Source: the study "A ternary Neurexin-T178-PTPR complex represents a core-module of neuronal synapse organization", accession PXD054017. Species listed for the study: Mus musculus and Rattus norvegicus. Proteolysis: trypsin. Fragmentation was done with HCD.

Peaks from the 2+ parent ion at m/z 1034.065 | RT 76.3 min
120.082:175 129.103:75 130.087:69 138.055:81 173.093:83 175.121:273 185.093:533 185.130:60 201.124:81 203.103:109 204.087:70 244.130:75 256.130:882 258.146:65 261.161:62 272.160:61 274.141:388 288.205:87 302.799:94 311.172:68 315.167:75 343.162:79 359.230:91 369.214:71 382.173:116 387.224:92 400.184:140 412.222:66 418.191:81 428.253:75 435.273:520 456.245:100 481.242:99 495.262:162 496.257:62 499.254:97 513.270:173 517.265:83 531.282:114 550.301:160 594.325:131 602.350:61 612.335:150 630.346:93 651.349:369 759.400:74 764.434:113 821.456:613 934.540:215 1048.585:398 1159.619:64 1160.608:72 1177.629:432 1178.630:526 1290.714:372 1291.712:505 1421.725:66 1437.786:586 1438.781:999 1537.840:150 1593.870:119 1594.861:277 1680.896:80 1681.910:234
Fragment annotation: {"imm. F": 120.082, "internal TA": 173.093, "y(1)": 175.121, "b(2)-H2O": 185.093, "internal AL": 185.130, "internal LS": 201.124, "b(2)": 203.103, "internal SGV": 244.130, "b(3)-H2O": 256.130, "internal LSG": 258.146, "internal FL": 261.161, "internal ALS": 272.160, "b(3)": 274.141, "y(2)": 288.205, "a(4)": 359.230, "b(4)-H2O": 369.214, "b(4)": 387.224, "y(3)": 435.273, "b(5)-H2O": 456.245, "b(6)-H2O": 513.270, "b(6)": 531.282, "y(4)": 550.301, "a(7)": 602.350, "b(7)-H2O": 612.335, "b(7)": 630.346, "y(5)": 651.349, "b(8)-H2O": 759.400, "y(6)": 764.434, "y(7)": 821.456, "y(8)": 934.540, "y(9)": 1048.585, "y(10)-H2O": 1159.619, "y(10)-NH3": 1160.608, "y(10)": 1177.629, "y(10) M+1": 1178.630, "y(11)": 1290.714, "y(11) M+1": 1291.712, "y(12)": 1437.786, "y(12) M+1": 1438.781, "y(14)": 1593.870, "y(15)": 1680.896}
Peptide: TTALSGVFLENLGITDFIR
Confidence: 99%
Theoretical neutral mass: 2066.1048 Da
Share of listed intensity explained: 80%
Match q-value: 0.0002
Residues whose order the peaks leave open: none